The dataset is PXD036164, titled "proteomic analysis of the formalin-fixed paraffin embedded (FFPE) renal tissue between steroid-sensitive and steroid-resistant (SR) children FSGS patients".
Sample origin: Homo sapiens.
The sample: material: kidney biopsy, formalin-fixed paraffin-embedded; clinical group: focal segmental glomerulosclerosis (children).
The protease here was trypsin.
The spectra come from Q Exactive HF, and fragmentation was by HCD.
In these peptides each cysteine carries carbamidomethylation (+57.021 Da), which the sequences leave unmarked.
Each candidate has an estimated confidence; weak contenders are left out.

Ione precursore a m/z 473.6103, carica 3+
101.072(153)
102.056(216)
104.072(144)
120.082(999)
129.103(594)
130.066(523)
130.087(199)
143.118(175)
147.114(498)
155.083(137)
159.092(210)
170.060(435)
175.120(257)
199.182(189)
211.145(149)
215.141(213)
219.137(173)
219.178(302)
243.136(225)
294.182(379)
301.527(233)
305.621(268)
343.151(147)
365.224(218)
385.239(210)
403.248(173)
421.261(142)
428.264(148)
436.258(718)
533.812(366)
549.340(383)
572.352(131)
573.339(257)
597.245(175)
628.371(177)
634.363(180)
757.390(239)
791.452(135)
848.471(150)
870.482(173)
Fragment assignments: 102.056: E immonium, 120.082: F immonium, 129.103: y1-H2O+, 130.087: y1-NH3+, 147.114: y1+, 159.092: W immonium, 294.182: y2+, 365.224: y3+, 428.264: b3+, 436.258: y4+, 549.340: y5+, 757.390: b6+, 791.452: y7+, 870.482: b7+
Assignment: IKWAEELIAAFK 99%
Modifications: none
Calculated mass: 1417.7969 Da
Precursor error: +8.5 ppm
Bond coverage: 8 of 11
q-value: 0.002
Protein: Citramalyl-CoA lyase, mitochondrial (CLYBL, Q8N0X4)
Species: Homo sapiens
Precursor neutral mass: 1417.809 Da
Order not fixed by the main ion series: I1-W3, A4-E5